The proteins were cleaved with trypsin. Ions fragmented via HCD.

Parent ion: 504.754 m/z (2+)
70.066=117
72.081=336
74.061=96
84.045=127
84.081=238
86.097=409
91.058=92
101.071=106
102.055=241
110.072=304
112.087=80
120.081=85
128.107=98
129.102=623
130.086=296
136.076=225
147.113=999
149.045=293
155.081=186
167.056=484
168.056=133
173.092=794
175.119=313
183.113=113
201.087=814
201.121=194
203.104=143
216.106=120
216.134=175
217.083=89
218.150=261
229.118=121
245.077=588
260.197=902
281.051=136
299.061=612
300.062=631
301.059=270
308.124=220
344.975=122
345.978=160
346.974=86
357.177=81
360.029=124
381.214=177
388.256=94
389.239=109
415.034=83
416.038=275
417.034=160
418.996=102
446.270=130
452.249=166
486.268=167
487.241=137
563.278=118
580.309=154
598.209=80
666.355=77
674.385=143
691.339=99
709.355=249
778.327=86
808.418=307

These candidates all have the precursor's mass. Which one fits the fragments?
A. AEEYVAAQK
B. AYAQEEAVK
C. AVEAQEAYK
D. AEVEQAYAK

D fits best.

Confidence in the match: 99%
Annotated peaks:
| m/z | ion |
|---|---|
| 147.113 | y(1) |
| 201.087 | b(2) |
| 173.092 | a(2) |
| 129.102 | y(1)-18 |
| 72.081 | Imm-V |
| 808.418 | y(7) |
| 130.086 | y(1)-17 |
| 218.150 | y(2) |
| 709.355 | y(6) |
| 102.055 | Imm-E |
| 84.081 | Imm-K-17 |
| 136.076 | Imm-Y |
| 201.121 | y(2)-17 |
| 381.214 | y(3) |
| 452.249 | y(4) |
| 580.309 | y(5) |
| 84.045 | Imm-E-18 |
| 563.278 | y(5)-17 |
| 101.071 | Imm-Q |
| 691.339 | y(6)-18 |
| 357.177 | internal VEQ |